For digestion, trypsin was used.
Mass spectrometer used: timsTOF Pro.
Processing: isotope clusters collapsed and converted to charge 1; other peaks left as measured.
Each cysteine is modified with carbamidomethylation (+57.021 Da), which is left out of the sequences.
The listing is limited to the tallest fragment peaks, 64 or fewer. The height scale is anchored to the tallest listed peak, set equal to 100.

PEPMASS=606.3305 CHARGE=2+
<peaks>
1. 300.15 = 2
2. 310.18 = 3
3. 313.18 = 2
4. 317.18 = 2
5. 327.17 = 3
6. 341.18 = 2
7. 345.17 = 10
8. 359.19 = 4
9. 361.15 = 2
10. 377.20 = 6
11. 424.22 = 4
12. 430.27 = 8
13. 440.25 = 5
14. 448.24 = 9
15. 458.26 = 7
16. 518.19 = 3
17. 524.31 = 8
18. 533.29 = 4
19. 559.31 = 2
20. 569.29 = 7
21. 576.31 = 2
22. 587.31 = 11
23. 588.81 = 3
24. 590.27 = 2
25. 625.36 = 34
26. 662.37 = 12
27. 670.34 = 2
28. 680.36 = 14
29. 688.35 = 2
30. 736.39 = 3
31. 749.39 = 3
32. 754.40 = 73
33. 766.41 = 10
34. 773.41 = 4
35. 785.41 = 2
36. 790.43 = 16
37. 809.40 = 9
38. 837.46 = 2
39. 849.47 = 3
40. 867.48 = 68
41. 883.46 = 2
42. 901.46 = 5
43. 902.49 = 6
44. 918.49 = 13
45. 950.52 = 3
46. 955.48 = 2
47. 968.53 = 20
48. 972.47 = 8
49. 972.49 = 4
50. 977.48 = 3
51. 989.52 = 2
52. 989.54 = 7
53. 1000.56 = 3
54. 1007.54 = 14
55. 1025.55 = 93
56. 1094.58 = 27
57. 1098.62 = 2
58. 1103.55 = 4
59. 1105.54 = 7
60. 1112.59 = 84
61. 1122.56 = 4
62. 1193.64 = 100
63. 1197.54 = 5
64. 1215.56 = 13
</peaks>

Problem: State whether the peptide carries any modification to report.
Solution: The answer is yes: hydroxyisobutyrylation on K8.

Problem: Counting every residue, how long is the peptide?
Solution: A total of 10 residues.

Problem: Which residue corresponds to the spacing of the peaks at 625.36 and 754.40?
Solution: The two peaks differ by 129.04; this matches glutamate (E), residue mass 129.04.

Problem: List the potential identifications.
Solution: VSGTLETK(hib)YK [90%]

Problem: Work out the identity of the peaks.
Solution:
y2 310.18
y3 524.31
y4 625.36
y5 754.40
y6 867.48
y7 968.53
y8 1025.55
y9 1112.59
b4 345.17
b5 458.26
b7 688.35
b8 902.49
y5-H2O 736.39
y6-H2O 849.47
y7-H2O 950.52
y8-H2O 1007.54
y9-H2O 1094.58
b4-H2O 327.17
b5-H2O 440.25
b6-H2O 569.29
b7-H2O 670.34
a4 317.18
a5 430.27
internal-SGTL 359.19

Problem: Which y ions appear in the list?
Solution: y2, y3, y4, y5, y6, y7, y8 and y9.

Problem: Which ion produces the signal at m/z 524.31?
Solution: The ion y3 accounts for m/z 524.31: the last 3 residues (KYK), charge 1+.